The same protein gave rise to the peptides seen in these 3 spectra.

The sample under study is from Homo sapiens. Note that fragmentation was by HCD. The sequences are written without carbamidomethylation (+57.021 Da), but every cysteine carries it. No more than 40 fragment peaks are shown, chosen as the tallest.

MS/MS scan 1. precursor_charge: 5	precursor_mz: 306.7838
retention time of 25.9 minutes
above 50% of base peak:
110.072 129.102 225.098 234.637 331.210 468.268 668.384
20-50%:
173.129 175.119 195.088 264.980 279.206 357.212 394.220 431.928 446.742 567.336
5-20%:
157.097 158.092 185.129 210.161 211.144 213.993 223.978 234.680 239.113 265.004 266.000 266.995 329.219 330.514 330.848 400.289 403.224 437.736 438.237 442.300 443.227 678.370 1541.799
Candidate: LKVTVPSHTVHGVR, 98%
Peak identities:
y1 175.119
y3 331.210
y4 468.268
y4^2 234.637
y5 567.336
y6 668.384
y7^2 403.224
y8^2 446.742
y9^3 330.514
b4 442.300
y1-NH3 158.092
y7-H2O^2 394.220
y8-H2O^2 437.736
int. GV-CO 129.102
int. GV 157.097
int. HG 195.088
int. SH 225.098
int. HT 239.113
int. KVT 329.219
immonium H 110.072
y9^3 isotope 330.848
y8-H2O^2 isotope 438.237

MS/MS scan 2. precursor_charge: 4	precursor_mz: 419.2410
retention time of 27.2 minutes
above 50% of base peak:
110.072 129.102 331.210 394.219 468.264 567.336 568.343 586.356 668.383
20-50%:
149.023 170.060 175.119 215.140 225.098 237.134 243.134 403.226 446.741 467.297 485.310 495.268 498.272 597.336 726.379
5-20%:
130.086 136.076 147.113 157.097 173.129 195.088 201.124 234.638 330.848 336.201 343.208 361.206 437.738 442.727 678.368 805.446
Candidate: SGLKVTVPSHTVHGVR, 99%
Peak identities:
y1 175.119
y3 331.210
y4 468.264
y4^2 234.638
y5 567.336
y6 668.383
y7 805.446
y7^2 403.226
y8^2 446.741
y9^2 495.268
b5 485.310
b6 586.356
y7-H2O^2 394.219
y8-H2O^2 437.738
b5-H2O 467.297
b6-H2O 568.343
int. GV-CO 129.102
int. GV 157.097
int. VT-CO 173.129
int. HG 195.088
int. VT 201.124
int. SH 225.098
int. VH 237.134
immonium H 110.072

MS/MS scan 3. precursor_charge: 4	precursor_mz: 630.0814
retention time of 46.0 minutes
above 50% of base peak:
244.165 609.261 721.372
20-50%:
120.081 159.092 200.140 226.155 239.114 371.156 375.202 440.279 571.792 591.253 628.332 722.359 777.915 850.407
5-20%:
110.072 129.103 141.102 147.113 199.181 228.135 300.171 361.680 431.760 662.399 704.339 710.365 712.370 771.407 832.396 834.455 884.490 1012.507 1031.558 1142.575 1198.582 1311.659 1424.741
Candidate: HTPASDIQIIWLFERPHTMPK, 99%
Peak identities:
y1 147.113
y2 244.165
y3 375.202
y6 710.365
y9 1142.575
y9^2 571.792
y10^2 628.332
y11^2 721.372
y12^2 777.915
y13^2 834.455
b2 239.114
b6 609.261
b7^2 361.680
b8 850.407
y1-H2O 129.103
y2-H2O 226.155
y11-H2O^2 712.370
b6-H2O 591.253
b7-H2O 704.339
b8-H2O 832.396
int. IW 300.171
int. PASD 371.156
immonium H 110.072
immonium F 120.081
immonium W 159.092

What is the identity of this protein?
HEPACAM family member 2 (HEPACAM2, A8MVW5).

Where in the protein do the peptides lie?
SGLKVTVPSHTVHGVR (30-45), LKVTVPSHTVHGVR (32-45), HTPASDIQIIWLFERPHTMPK (58-78).

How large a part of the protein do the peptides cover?
The covered part amounts to 37 of 462 residues (8%).